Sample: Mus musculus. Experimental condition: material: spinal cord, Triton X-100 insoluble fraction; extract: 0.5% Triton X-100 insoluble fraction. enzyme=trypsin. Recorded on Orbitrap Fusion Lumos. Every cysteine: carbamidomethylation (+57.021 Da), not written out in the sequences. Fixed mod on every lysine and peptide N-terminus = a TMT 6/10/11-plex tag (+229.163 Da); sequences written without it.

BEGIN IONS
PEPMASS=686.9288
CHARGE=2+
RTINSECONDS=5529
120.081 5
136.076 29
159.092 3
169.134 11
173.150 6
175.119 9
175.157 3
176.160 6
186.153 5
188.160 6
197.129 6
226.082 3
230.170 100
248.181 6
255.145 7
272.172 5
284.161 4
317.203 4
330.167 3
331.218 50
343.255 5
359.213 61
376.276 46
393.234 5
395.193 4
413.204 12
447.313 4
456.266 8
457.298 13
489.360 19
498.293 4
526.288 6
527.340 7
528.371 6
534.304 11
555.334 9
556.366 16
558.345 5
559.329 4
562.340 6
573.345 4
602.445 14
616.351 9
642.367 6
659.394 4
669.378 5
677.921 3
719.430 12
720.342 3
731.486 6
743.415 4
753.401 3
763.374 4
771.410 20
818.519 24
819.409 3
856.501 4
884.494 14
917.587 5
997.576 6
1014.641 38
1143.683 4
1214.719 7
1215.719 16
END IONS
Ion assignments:
169.134	int. PV-28
197.129	int. PV
230.170	cleaved tag
284.161	int. PVS
330.167	int. SEL
331.218	a1
359.213	b1
376.276	y1
413.204	int. PVSE
456.266	b2
489.360	y2
526.288	int. PVSEL
527.340	a3
555.334	b3
602.445	y3
642.367	b4
677.921	prec-18(2+)
731.486	y4
743.415	a5
753.401	b5-18
771.410	b5
818.519	y5
856.501	a6
884.494	b6
917.587	y6
997.576	b7
1014.641	y7
Suggested sequence: EPVSELLK (confidence 0.99)
PTMs: only the fixed ones
Chemical formula: C57[13C]8H111N11[15N]2O18
Calculated mass: 1371.8379 Da
Backbone bonds with an ion: 7 of 7
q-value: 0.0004
Protein's organism: Mus musculus
Neutral mass: 1371.843 Da
Cleavage: one end was not made by the enzyme